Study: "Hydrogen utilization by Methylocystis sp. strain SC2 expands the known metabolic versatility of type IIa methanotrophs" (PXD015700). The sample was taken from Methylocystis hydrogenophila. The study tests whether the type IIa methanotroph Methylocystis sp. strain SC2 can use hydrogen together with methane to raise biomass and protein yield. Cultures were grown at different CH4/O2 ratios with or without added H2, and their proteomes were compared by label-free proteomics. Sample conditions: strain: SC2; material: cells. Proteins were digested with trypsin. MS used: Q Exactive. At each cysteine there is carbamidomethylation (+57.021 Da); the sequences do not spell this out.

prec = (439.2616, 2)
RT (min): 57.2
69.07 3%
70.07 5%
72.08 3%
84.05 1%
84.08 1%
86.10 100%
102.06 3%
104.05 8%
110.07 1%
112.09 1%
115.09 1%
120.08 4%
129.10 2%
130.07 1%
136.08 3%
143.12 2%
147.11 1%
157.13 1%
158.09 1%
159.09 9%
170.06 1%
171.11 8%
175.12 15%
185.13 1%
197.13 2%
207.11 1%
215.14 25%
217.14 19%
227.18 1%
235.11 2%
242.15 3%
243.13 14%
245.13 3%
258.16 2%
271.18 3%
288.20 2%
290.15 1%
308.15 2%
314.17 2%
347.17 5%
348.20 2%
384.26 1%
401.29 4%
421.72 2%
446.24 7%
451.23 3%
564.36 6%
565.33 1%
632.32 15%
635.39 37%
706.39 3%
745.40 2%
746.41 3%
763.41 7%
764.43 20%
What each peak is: 84.05 is imm E-H2O, 86.10 is imm L/I, 102.06 is imm E, 112.09 is imm R-NH3, 136.08 is imm Y, 158.09 is y1-NH3, 175.12 is y1, 207.11 is int AY-CO, 215.14 is a2, 227.18 is int LL, 235.11 is int AY, 243.13 is b2, 271.18 is y2-NH3, 288.20 is y2, 314.17 is b3, 384.26 is y3-NH3, 401.29 is y3, 564.36 is y4, 635.39 is y5, 746.41 is y6-H2O, 764.43 is y6
Candidate sequences: {"IEAYLLR": "confident, 99%"}
Mass error: +2.0 ppm | Intensity explained: 65% | Bonds covered: 6 of 6 | Order not shown by the fragments: none